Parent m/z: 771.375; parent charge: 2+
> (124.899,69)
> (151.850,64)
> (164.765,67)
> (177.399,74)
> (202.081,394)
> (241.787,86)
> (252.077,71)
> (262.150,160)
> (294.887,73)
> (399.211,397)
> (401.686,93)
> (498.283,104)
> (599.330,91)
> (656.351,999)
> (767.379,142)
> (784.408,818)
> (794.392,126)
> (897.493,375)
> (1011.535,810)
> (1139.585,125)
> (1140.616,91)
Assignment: SNSNQNLQGTVHSR 99%
Modifications: none
Elemental formula: C60H100N24O24
Theoretical neutral mass: 1540.7342 Da
Source protein: THO complex subunit 4C (LOC113492789, A0A7E5VD91)
Location: 148-161
Taxon: Trichoplusia ni
Measured neutral mass: 1540.735 Da
Matched peaks:
656.351  y6+
784.408  y7+
1011.535  y9+
399.211  y3+
202.081  b2+
897.493  y8+
262.150  y2+
767.379  y7-NH3+
1139.585  y10+
498.283  y4+
599.330  y5+

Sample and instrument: The study's record names Spodoptera frugiperda and Trichoplusia ni. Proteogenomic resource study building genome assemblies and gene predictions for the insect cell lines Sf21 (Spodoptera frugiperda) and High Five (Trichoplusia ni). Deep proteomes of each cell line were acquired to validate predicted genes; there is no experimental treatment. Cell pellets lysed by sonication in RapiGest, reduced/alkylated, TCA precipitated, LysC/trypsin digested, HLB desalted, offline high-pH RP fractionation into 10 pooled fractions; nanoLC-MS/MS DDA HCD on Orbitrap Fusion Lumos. The protease used was trypsin. These are deconvoluted peaks, so an ion of higher charge, the precursor included, can appear at its 1+ m/z.